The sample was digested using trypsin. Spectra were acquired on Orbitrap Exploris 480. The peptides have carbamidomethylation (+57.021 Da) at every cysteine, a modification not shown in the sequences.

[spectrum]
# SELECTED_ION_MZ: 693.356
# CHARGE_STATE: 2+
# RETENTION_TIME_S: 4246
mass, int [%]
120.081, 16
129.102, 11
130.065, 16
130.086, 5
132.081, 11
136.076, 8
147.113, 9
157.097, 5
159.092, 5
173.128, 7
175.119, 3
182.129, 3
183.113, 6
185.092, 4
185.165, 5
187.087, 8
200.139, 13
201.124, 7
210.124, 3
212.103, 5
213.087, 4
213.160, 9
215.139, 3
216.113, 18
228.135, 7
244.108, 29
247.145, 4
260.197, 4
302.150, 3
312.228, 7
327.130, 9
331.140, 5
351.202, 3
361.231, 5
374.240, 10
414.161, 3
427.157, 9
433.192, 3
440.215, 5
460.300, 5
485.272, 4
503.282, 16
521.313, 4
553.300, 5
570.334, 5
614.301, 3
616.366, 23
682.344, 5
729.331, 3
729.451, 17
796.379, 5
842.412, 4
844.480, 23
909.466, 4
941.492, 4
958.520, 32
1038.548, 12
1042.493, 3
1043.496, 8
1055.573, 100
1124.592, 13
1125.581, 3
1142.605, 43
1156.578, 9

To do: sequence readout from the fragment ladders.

Precursor (2+) at m/z 693.356: neutral mass 1384.697 Da.

y-ion ladder, read starting at the C-terminus, from H2O plus a proton (19.018):
y1 147.113: +128.095 = K
y2 260.197: +113.084 = L/I
y3 374.240: +114.043 = N
y4 503.282: +129.042 = E
y5 616.366: +113.084 = L/I
y6 729.451: +113.085 = L/I
y7 844.480: +115.029 = D
y8 958.520: +114.040 = N
y9 1055.573: +97.053 = P
y10 1142.605: +87.032 = S
Gap from the last y ion to MH+: 243.10 = possibly D + Q, or E + N, or G + W

b series | from N-terminus | start H+ (1.007):
b2 244.108: +243.101 = possibly D + Q, or E + N, or G + W
b3 331.140: +87.032 = S

Partial sequence: [243.101 Da]SPNDLLENLK. L is written for L/I.

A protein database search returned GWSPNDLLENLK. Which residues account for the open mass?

GW weighs 243.101, for the gap of 243.101.
The peptide's calculated mass is 1384.699 Da.

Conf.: 0.99
Assigned peaks:
* 129.102 = y1-18
* 130.086 = y1-17
* 147.113 = y1
* 157.097 = internal SP-28
* 159.092 = imm. W
* 185.092 = internal SP
* 200.139 = internal NL-28
* 212.103 = internal PN
* 216.113 = a2
* 228.135 = internal NL
* 244.108 = b2
* 260.197 = y2
* 327.130 = internal PND
* 331.140 = b3
* 374.240 = y3
* 414.161 = internal SPND
* 440.215 = internal PNDL
* 485.272 = y4-18
* 503.282 = y4
* 553.300 = internal PNDLL
* 616.366 = y5
* 682.344 = internal PNDLLE
* 729.451 = y6
* 844.480 = y7
* 941.492 = y8-17
* 958.520 = y8
* 1038.548 = y9-17
* 1055.573 = y9
* 1124.592 = y10-18
* 1125.581 = y10-17
* 1142.605 = y10